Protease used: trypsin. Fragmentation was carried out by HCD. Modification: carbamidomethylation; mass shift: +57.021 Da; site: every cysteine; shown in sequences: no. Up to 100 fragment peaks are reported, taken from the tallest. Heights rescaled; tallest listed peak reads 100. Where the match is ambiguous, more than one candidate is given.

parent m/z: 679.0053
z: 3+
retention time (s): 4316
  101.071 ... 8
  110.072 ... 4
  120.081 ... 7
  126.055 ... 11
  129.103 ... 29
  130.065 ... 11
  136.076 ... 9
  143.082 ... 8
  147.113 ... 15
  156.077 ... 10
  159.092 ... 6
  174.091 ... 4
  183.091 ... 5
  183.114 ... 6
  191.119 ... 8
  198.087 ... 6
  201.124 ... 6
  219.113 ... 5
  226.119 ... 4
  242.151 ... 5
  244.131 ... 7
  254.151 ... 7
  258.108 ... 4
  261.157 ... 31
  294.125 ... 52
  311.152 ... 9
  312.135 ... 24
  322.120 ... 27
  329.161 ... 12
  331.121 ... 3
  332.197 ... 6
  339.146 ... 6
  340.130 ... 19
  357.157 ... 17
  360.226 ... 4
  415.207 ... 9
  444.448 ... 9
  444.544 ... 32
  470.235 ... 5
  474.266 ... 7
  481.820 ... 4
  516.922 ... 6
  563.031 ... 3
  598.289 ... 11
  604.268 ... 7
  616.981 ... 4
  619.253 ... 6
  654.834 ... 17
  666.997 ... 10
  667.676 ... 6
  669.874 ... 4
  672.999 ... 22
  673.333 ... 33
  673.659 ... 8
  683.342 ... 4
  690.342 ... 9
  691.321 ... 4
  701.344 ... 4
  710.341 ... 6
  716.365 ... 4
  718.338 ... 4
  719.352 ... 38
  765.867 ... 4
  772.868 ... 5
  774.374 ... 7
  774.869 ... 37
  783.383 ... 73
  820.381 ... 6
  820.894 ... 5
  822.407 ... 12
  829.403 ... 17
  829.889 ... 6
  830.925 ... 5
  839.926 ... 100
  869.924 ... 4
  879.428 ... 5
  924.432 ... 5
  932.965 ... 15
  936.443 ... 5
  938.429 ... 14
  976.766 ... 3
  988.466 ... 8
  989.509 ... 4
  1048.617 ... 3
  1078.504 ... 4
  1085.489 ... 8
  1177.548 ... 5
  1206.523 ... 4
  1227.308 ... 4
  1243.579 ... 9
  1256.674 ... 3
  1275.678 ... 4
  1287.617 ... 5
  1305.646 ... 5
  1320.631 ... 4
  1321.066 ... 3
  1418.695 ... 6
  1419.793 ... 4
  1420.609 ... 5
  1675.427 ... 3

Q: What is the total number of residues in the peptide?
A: The peptide has 16 residues.

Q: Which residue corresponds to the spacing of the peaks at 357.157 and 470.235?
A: It works out to 113.078, which fits leucine or isoleucine (L/I) (residue mass 113.084).

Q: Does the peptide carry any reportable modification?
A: Yes (acetylation on the N-terminus).

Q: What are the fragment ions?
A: 147.113 = y1 +K, 261.157 = y2 +N, 360.226 = y3 +V, 474.266 = y4 +N, 690.342 = y6 +SE, 654.834 = y11^2, 719.352 = y12^2 +E, 783.383 = y13^2 +Q, 839.926 = y14^2 +L, 932.965 = y15^2 +W, 357.157 = b2 +[Acetyl]-QW, 470.235 = b3 +L, 673.333 = b10^2, 129.103 = y1-H2O, 244.131 = y2-NH3, 1177.548 = y10-H2O, 710.341 = y12-H2O^2, 774.374 = y13-H2O^2, 774.869 = y13-NH3^2, 830.925 = y14-H2O^2, 339.146 = b2-H2O, 340.130 = b2-NH3, 822.407 = b6-H2O, 938.429 = b7-NH3, 936.443 = b15-NH3^2, 143.082 = a1, 329.161 = a2, 672.999 = precursor-H2O^3, 242.151 = internal-LQ, 258.108 = internal-QE, 101.071 = immonium Q, 136.076 = immonium Y, 159.092 = immonium W

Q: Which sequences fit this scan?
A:
- [Acetyl]-QWLQEIDRYASENVNK: very strong, 99%

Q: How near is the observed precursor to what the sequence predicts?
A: Theory gives m/z 679.0008; the error is then +6.6 ppm.

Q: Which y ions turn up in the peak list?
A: y1, y2, y3, y4, y6, y11, y12, y13, y14 and y15.

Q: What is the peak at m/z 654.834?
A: Peak m/z 654.834 -> y11^2: the last 11 residues (IDRYASENVNK), charge 2+.

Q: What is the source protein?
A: Ras-related protein Rab-1A (RAB1A, P62820), residues 104 to 119; the same sequence is also encoded elsewhere (other genes: 1).